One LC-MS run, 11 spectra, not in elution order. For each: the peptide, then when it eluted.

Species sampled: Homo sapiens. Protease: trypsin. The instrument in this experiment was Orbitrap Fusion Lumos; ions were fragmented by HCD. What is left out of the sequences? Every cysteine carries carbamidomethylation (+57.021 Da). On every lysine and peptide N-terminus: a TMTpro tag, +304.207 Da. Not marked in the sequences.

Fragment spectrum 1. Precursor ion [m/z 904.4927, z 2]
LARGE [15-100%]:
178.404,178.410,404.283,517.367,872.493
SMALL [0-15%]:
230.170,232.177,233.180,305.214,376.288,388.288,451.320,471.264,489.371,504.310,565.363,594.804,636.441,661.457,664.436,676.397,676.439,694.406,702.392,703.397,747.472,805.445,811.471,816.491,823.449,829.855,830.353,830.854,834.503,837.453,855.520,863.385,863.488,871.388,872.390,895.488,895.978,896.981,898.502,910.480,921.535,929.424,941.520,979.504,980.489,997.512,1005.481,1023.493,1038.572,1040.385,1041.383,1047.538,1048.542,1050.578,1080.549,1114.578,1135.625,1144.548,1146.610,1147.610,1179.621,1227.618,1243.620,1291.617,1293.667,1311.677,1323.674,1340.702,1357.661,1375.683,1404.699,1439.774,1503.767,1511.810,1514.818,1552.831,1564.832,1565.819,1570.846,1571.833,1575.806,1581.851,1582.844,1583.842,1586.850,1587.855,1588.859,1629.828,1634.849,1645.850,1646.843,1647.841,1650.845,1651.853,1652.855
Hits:
#1 VLFM[Oxidation]SSEENK: almost certain, 99%
Assigned peaks: 305.214 -> whole tag; 376.288 -> a1; 404.283 -> b1; 451.320 -> y1; 489.371 -> a2; 517.367 -> b2; 565.363 -> y2; 636.441 -> a3; 664.436 -> b3; 676.397 -> y3-H2O; 694.406 -> y3; 747.472 -> b4-CH4SO; 805.445 -> y4-H2O; 811.471 -> b4; 823.449 -> y4; 834.503 -> b5-CH4SO; 872.493 -> precursor-CH4SO++; 895.488 -> precursor-H2O++; 895.978 -> precursor-NH3++; 898.502 -> b5; 910.480 -> y5; 921.535 -> b6-CH4SO; 979.504 -> y6-H2O; 980.489 -> y6-NH3; 997.512 -> y6; 1050.578 -> b7-CH4SO; 1080.549 -> y7-CH4SO; 1114.578 -> b7; 1144.548 -> y7; 1179.621 -> b8-CH4SO; 1227.618 -> y8-CH4SO; 1243.620 -> b8; 1291.617 -> y8; 1293.667 -> b9-CH4SO; 1340.702 -> y9-CH4SO; 1357.661 -> b9; 1404.699 -> y9
Elution time: 29.6 minutes

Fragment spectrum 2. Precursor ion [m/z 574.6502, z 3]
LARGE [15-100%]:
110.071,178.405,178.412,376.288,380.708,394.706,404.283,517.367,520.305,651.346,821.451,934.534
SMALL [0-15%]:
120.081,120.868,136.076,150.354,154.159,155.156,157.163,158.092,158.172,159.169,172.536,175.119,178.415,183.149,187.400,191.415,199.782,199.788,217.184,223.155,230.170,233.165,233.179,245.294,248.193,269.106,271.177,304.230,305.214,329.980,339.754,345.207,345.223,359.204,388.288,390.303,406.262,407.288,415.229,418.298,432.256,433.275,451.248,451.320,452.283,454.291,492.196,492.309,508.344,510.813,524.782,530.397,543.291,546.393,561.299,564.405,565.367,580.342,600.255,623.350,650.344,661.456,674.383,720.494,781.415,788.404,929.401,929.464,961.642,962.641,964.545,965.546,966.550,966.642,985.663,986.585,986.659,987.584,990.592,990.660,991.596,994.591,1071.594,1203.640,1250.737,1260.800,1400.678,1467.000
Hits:
#1 TNMHIFIESGLR: almost certain, 99%
Assigned peaks: 110.071 -> immonium H; 120.081 -> immonium F; 158.092 -> y1-NH3; 175.119 -> y1; 269.106 -> internal MH; 271.177 -> y2-NH3; 305.214 -> whole tag; 345.223 -> y3; 394.706 -> b4++; 406.262 -> b1; 415.229 -> y4-NH3; 432.256 -> y4; 451.248 -> b5++; 492.309 -> a2; 520.305 -> b2; 524.782 -> b6++; 543.291 -> y5-H2O; 561.299 -> y5; 623.350 -> a3; 651.346 -> b3; 674.383 -> y6; 788.404 -> b4; 821.451 -> y7; 934.534 -> y8; 1071.594 -> y9
Elution time: 36.3 minutes

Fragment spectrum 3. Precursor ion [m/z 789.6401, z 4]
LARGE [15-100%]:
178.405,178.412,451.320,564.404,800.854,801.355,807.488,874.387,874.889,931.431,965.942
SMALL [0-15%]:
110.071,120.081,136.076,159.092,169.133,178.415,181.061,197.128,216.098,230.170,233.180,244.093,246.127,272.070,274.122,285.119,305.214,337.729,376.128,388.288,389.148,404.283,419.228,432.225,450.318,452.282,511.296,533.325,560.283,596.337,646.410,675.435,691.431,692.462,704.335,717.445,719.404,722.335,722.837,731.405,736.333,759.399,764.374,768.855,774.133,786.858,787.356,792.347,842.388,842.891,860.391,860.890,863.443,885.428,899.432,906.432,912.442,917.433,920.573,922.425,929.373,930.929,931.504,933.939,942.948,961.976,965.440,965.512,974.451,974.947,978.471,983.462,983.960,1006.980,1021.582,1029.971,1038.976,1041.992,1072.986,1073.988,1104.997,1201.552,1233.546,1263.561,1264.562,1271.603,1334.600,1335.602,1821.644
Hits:
#1 FSGYM[Oxidation]QNDAHEFLSQCLDQLK: almost certain, 99%
Assigned peaks: 110.071 -> immonium H; 120.081 -> immonium F; 136.076 -> immonium Y; 216.098 -> internal SQ; 244.093 -> internal DQ; 246.127 -> internal CL-CO; 274.122 -> internal CL; 305.214 -> whole tag; 376.128 -> internal SQC; 389.148 -> internal CLD; 451.320 -> y1; 452.282 -> b1; 564.404 -> y2; 596.337 -> b3; 675.435 -> y3-NH3; 692.462 -> y3; 731.405 -> a4; 736.333 -> b10++; 759.399 -> b4; 792.347 -> b11-NH3++; 800.854 -> b11++; 801.355 -> b11++ isotope; 807.488 -> y4; 874.387 -> b12++; 874.889 -> b12++ isotope; 906.432 -> b5; 920.573 -> y5; 922.425 -> b13-NH3++; 930.929 -> b13++; 931.431 -> b13++ isotope; 965.440 -> b14-H2O++; 965.942 -> b14-H2O++ isotope; 974.451 -> b14++; 1029.971 -> b15-NH3++; 1263.561 -> b8; 1264.562 -> b8 isotope; 1271.603 -> y18-H2O++; 1334.600 -> b9; 1335.602 -> b9 isotope
Elution time: 62.6 minutes

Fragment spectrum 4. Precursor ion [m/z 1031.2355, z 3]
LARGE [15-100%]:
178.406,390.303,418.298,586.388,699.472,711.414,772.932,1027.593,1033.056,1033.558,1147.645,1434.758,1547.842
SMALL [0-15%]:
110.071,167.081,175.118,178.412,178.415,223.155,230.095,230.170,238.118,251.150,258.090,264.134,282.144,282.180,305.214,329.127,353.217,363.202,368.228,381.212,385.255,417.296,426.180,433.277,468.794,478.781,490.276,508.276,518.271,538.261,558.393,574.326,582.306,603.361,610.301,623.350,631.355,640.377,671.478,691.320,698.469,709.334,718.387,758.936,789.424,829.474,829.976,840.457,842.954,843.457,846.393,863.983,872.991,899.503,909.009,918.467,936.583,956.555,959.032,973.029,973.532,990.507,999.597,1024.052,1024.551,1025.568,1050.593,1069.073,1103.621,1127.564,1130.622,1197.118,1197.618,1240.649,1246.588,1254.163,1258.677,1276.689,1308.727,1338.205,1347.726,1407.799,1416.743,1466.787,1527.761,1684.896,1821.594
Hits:
#1 LPALPCAPPSVHLSAEPPLEAPGTPLR: almost certain, 99%
Assigned peaks: 110.071 -> immonium H; 175.118 -> y1; 223.155 -> internal HL-CO; 230.095 -> internal PC-CO; 251.150 -> internal HL; 258.090 -> internal PC; 264.134 -> internal PPS-H2O; 282.144 -> internal PPS; 282.180 -> internal PAL; 305.214 -> whole tag; 329.127 -> internal PCA; 368.228 -> y3-NH3; 381.212 -> internal PPSV; 385.255 -> y3; 390.303 -> a1; 418.298 -> b1; 426.180 -> internal PCAP; 508.276 -> internal PPLEA; 518.271 -> internal PPSVH; 558.393 -> a3; 574.326 -> y11++; 586.388 -> b3; 610.301 -> internal PALPCA; 623.350 -> y6-NH3; 631.355 -> internal PPSVHL; 640.377 -> y6; 671.478 -> a4; 699.472 -> b4; 711.414 -> y7; 772.932 -> b12++; 829.474 -> b13++; 829.976 -> b13++ isotope; 840.457 -> y8; 842.954 -> y16++; 843.457 -> y16++ isotope; 863.983 -> b14-H2O++; 872.991 -> b14++; 899.503 -> b15-H2O++; 956.555 -> b6; 973.029 -> b16++; 973.532 -> b16++ isotope; 999.597 -> a7; 1024.052 -> y20-H2O++; 1024.551 -> y20-NH3++; 1025.568 -> precursor-NH3+++; 1027.593 -> b7; 1033.056 -> y20++; 1033.558 -> y10-NH3; 1050.593 -> y10; 1130.622 -> y11-NH3; 1147.645 -> y11; 1197.118 -> y23++; 1197.618 -> y23++ isotope; 1258.677 -> y12-H2O; 1276.689 -> y12; 1308.727 -> b10; 1347.726 -> y13; 1407.799 -> b11; 1416.743 -> y14-H2O; 1434.758 -> y14; 1547.842 -> y15; 1684.896 -> y16
Elution time: 78.0 minutes

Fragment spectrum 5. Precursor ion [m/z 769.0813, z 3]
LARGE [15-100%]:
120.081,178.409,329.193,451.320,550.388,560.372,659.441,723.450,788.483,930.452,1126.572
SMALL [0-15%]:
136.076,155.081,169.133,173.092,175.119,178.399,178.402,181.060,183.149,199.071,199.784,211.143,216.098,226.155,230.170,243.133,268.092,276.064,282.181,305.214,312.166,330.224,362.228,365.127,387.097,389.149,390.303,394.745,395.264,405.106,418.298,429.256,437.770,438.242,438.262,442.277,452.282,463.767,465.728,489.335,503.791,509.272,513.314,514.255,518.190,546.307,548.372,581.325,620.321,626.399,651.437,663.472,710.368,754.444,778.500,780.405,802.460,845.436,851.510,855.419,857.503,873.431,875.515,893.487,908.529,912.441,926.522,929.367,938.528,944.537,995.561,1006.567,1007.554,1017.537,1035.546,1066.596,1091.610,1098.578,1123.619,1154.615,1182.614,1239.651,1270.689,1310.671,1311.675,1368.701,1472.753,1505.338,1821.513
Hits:
#1 IAAVESCFGASGQPLALPGR: almost certain, 99%
Assigned peaks: 120.081 -> immonium F; 155.081 -> internal PG; 175.119 -> y1; 183.149 -> internal PL-CO; 211.143 -> internal PL; 216.098 -> internal GAS; 282.181 -> internal PLA; 305.214 -> whole tag; 312.166 -> y3-NH3; 329.193 -> y3; 362.228 -> y7++; 365.127 -> internal CFG; 390.303 -> a1; 395.264 -> internal PLAL; 418.298 -> b1; 442.277 -> y4; 489.335 -> b2; 513.314 -> y5; 560.372 -> b3; 626.399 -> y6; 659.441 -> b4; 723.450 -> y7; 788.483 -> b5; 851.510 -> y8; 857.503 -> b6-H2O; 873.431 -> y17++; 875.515 -> b6; 908.529 -> y9; 995.561 -> y10; 1007.554 -> a7; 1017.537 -> b7-H2O; 1035.546 -> b7; 1066.596 -> y11; 1123.619 -> y12; 1154.615 -> a8; 1182.614 -> b8; 1270.689 -> y13; 1310.671 -> b10; 1311.675 -> b10 isotope
Elution time: 63.6 minutes

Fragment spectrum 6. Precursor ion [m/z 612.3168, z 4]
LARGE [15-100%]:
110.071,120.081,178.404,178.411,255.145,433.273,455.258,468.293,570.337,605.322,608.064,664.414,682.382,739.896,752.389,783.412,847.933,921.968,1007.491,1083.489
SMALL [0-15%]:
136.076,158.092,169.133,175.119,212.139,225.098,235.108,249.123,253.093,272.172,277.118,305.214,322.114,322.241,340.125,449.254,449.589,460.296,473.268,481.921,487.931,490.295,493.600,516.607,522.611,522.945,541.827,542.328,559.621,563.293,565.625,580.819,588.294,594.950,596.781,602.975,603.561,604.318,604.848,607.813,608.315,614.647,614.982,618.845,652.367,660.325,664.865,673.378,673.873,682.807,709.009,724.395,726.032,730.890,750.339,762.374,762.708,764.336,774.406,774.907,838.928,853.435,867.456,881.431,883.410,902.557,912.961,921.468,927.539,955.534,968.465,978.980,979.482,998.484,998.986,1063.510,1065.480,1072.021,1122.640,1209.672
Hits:
#1 QGDFESDHSGYVRPVPVPR: almost certain, 99%
Assigned peaks: 110.071 -> immonium H; 120.081 -> immonium F; 136.076 -> immonium Y; 158.092 -> y1-NH3; 175.119 -> y1; 225.098 -> internal HS; 249.123 -> internal FE-CO; 253.093 -> internal DH; 255.145 -> y2-NH3; 272.172 -> y2; 277.118 -> internal FE; 305.214 -> whole tag; 322.114 -> internal SDH-H2O; 340.125 -> internal SDH; 433.273 -> b1; 455.258 -> y12+++; 460.296 -> y8++; 468.293 -> y4; 473.268 -> b2-NH3; 490.295 -> b2; 493.600 -> y13+++; 522.611 -> y14+++; 522.945 -> y14+++ isotope; 541.827 -> y9++; 542.328 -> y9++ isotope; 565.625 -> y15+++; 570.337 -> y10++; 588.294 -> b3-NH3; 594.950 -> b13+++; 604.848 -> y11-H2O++; 605.322 -> b3; 607.813 -> precursor-H2O++++; 608.064 -> precursor-NH3++++; 608.315 -> precursor-NH3++++ isotope; 614.647 -> y16+++; 614.982 -> y16+++ isotope; 660.325 -> b15+++; 664.414 -> y6; 673.378 -> y12-H2O++; 673.873 -> y12-NH3++; 682.382 -> y12++; 682.807 -> b10++; 724.395 -> a4; 730.890 -> y13-H2O++; 739.896 -> y13++; 752.389 -> b4; 764.336 -> b11++; 774.406 -> y14-H2O++; 774.907 -> y14-H2O++ isotope; 783.412 -> y14++; 838.928 -> y15-H2O++; 847.933 -> y15++; 853.435 -> a5; 881.431 -> b5; 883.410 -> b13-NH3++; 902.557 -> y8-NH3; 912.961 -> y16-NH3++; 921.468 -> y16++; 921.968 -> y16++ isotope; 968.465 -> b6; 978.980 -> y17++; 979.482 -> y17++ isotope; 998.484 -> y18-H2O++; 998.986 -> y18-NH3++; 1007.491 -> y18++; 1065.480 -> b7-H2O; 1083.489 -> b7; 1122.640 -> y10-NH3; 1209.672 -> y11-NH3
Elution time: 16.1 minutes

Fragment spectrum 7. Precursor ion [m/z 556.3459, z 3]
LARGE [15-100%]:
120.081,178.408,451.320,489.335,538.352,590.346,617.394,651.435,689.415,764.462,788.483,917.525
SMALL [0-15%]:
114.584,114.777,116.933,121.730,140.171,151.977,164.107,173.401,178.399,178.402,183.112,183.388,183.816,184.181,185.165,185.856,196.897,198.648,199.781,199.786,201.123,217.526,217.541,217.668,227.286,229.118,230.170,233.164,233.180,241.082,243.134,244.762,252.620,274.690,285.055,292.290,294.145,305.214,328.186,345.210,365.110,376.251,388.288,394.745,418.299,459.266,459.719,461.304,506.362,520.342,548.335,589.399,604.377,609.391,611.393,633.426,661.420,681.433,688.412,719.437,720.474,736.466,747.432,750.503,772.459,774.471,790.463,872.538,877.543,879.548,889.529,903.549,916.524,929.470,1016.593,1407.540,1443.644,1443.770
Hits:
#1 LGDVVEVLSK: almost certain, 99%
Assigned peaks: 183.112 -> internal LS-H2O; 201.123 -> internal LS; 229.118 -> internal VE; 305.214 -> whole tag; 328.186 -> internal VVE; 418.299 -> b1; 451.320 -> y1; 520.342 -> y2-H2O; 538.352 -> y2; 590.346 -> b3; 633.426 -> y3-H2O; 651.435 -> y3; 661.420 -> a4; 689.415 -> b4; 750.503 -> y4; 788.483 -> b5; 879.548 -> y5; 889.529 -> a6; 917.525 -> b6; 1016.593 -> b7
Elution time: 74.3 minutes

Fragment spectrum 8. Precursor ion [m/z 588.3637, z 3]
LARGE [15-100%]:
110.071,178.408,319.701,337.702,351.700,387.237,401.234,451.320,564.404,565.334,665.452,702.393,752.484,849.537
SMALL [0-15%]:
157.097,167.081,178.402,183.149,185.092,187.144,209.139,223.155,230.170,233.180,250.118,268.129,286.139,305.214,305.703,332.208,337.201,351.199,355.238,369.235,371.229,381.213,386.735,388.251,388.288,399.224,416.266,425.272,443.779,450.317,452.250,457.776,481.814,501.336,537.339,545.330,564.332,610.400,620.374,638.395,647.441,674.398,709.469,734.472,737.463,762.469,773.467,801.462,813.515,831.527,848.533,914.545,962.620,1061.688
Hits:
#1 M[Oxidation]LHVLPSTIK: almost certain, 99%
Assigned peaks: 110.071 -> immonium H; 157.097 -> internal PS-CO; 167.081 -> internal PS-H2O; 185.092 -> internal PS; 268.129 -> internal PST-H2O; 286.139 -> internal PST; 305.214 -> whole tag; 351.700 -> b3++; 399.224 -> internal LPST; 401.234 -> b4++; 416.266 -> y5-H2O++; 425.272 -> y5++; 451.320 -> y1; 452.250 -> b1; 457.776 -> b5++; 481.814 -> y6++; 501.336 -> b2-CH4SO; 537.339 -> a2; 564.404 -> y2; 565.334 -> b2; 638.395 -> b3-CH4SO; 647.441 -> y3-H2O; 665.452 -> y3; 674.398 -> a3; 702.393 -> b3; 734.472 -> y4-H2O; 737.463 -> b4-CH4SO; 752.484 -> y4; 773.467 -> a4; 801.462 -> b4; 831.527 -> y5-H2O; 849.537 -> y5; 914.545 -> b5; 962.620 -> y6; 1061.688 -> y7
Elution time: 34.2 minutes

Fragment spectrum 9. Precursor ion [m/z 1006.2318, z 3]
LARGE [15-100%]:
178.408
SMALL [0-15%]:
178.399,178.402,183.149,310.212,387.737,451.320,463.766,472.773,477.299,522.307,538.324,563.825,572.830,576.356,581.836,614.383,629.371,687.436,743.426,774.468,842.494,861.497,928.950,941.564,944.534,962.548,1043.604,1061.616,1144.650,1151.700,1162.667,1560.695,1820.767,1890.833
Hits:
#1 ATPLSSTVTLSMSADVPLVVEYK: almost certain, 99%
Assigned peaks: 310.212 -> internal VPL; 451.320 -> y1; 477.299 -> b2; 538.324 -> internal PLVVE; 576.356 -> y7++; 614.383 -> y2; 687.436 -> b4; 743.426 -> y3; 774.468 -> b5; 842.494 -> y4; 861.497 -> b6; 941.564 -> y5; 944.534 -> b7-H2O; 962.548 -> b7; 1043.604 -> b8-H2O; 1061.616 -> b8; 1144.650 -> b9-H2O; 1151.700 -> y7; 1162.667 -> b9
Elution time: 86.2 minutes

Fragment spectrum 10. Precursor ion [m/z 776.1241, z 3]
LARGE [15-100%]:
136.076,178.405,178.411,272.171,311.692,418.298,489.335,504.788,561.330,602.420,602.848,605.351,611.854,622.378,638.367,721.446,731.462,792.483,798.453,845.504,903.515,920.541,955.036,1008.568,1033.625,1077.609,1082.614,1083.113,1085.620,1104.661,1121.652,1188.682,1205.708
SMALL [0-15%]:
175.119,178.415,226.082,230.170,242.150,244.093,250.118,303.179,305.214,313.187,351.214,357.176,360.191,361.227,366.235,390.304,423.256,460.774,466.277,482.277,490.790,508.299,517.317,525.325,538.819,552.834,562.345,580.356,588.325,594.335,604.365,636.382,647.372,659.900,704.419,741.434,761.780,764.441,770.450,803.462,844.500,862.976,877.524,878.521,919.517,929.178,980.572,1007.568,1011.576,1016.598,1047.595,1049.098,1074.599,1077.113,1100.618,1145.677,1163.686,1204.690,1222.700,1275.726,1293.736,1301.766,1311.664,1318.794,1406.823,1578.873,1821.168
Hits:
#1 LALENYITALQAVPPRPR: almost certain, 99%
Assigned peaks: 136.076 -> immonium Y; 175.119 -> y1; 226.082 -> internal EN-H2O; 242.150 -> internal LQ; 244.093 -> internal EN; 272.171 -> y2; 303.179 -> y5-NH3++; 305.214 -> whole tag; 311.692 -> y5++; 313.187 -> internal ALQ; 351.214 -> internal PPR; 357.176 -> internal LEN; 361.227 -> y6++; 390.304 -> a1; 418.298 -> b1; 460.774 -> y8++; 489.335 -> b2; 508.299 -> y4-NH3; 517.317 -> y9++; 525.325 -> y4; 552.834 -> y10++; 602.420 -> b3; 605.351 -> y5-NH3; 622.378 -> y5; 659.900 -> y12++; 704.419 -> y6-NH3; 721.446 -> y6; 731.462 -> b4; 741.434 -> y13++; 770.450 -> precursor-NH3+++; 792.483 -> y7; 798.453 -> y14++; 845.504 -> b5; 862.976 -> y15++; 903.515 -> y8-NH3; 919.517 -> y16++; 920.541 -> y8; 955.036 -> y17++; 980.572 -> a6; 1008.568 -> b6; 1016.598 -> y9-NH3; 1033.625 -> y9; 1104.661 -> y10; 1121.652 -> b7; 1163.686 -> precursor++; 1188.682 -> y11-NH3; 1204.690 -> b8-H2O; 1205.708 -> y11; 1222.700 -> b8; 1275.726 -> b9-H2O; 1293.736 -> b9; 1301.766 -> y12-NH3; 1318.794 -> y12; 1406.823 -> b10; 1578.873 -> y14-NH3
Elution time: 80.3 minutes

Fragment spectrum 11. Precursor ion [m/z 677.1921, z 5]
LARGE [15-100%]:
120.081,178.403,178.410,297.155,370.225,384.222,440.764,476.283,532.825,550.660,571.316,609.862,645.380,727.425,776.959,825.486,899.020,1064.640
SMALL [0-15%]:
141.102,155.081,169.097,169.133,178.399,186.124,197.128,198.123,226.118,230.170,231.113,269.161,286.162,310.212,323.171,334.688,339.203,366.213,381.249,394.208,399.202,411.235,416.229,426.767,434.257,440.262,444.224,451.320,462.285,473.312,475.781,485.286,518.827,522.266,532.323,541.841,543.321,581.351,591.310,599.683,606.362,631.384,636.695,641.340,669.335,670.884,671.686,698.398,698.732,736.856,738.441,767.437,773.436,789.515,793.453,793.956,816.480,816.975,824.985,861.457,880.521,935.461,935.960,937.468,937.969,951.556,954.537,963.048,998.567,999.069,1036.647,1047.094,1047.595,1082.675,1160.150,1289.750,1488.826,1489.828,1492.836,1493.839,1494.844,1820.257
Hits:
#1 EHPVLALPGAPAQFPVLEEHRPLQK: almost certain, 99%
Assigned peaks: 120.081 -> immonium F; 141.102 -> internal AP-CO; 155.081 -> internal PG; 169.097 -> internal AP; 169.133 -> internal PV-CO; 197.128 -> internal PV; 226.118 -> internal PGA; 286.162 -> b2++; 297.155 -> internal PAQ; 310.212 -> internal PVL; 323.171 -> internal PGAP; 334.688 -> b3++; 339.203 -> internal PLQ; 381.249 -> internal PVLA; 384.222 -> b4++; 394.208 -> internal PGAPA; 434.257 -> b1; 440.764 -> b5++; 444.224 -> internal PAQF; 451.320 -> y1; 473.312 -> y5++; 476.283 -> b6++; 485.286 -> y9+++; 522.266 -> internal PGAPAQ; 532.825 -> b7++; 541.841 -> y6++; 543.321 -> a2; 550.660 -> y11+++; 571.316 -> b2; 581.351 -> b8++; 599.683 -> y12+++; 606.362 -> y7++; 609.862 -> b9++; 645.380 -> b10++; 670.884 -> y8++; 698.398 -> y15+++; 698.732 -> y15+++ isotope; 727.425 -> y9++; 767.437 -> b4; 773.436 -> y18+++; 776.959 -> y10++; 789.515 -> y4; 793.453 -> b13++; 793.956 -> b13++ isotope; 816.480 -> y11-H2O++; 816.975 -> y11-NH3++; 825.486 -> y11++; 880.521 -> b5; 899.020 -> y12++; 951.556 -> b6; 954.537 -> y13-NH3++; 963.048 -> y13++; 998.567 -> y14++; 999.069 -> y14++ isotope; 1036.647 -> a7; 1047.094 -> y15++; 1047.595 -> y15++ isotope; 1064.640 -> b7; 1082.675 -> y6; 1289.750 -> b10
Elution time: 61.3 minutes